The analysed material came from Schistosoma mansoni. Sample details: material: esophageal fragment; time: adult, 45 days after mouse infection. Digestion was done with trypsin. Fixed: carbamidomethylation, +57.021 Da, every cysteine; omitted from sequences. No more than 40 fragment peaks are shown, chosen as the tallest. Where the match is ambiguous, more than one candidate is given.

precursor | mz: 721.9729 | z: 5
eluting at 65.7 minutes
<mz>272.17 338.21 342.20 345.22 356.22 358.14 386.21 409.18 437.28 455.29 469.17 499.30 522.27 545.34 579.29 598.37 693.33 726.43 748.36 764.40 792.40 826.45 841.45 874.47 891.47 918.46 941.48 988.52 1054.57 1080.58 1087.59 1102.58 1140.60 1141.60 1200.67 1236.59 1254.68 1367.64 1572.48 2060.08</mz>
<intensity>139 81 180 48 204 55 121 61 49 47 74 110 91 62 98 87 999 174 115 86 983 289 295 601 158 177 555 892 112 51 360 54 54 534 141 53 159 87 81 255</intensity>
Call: HVGDLGNVVAGADGNAVYNATDKLISLN(deam)GSHSIIGR
P(correct): 0.90
Not ruled out: nothing close
PTMs: deamidation on N28; Calculated mass: 3604.8234 Da; Mass error: +1.3 ppm; Intensity explained: 52%; Backbone bonds with an ion: 14 of 35; Measured neutral mass: 3604.828 Da
Marked peaks: y3 = 345.22, y5 = 545.34, y8 = 826.45, y9 = 941.48, y10 = 1054.57, y11 = 1141.60, y12 = 1254.68, y19 = 2060.08, b4 = 409.18, b5 = 522.27, b6 = 579.29, b7 = 693.33, b8 = 792.40, b9 = 891.47, a8 = 764.40, internal ADGN = 358.14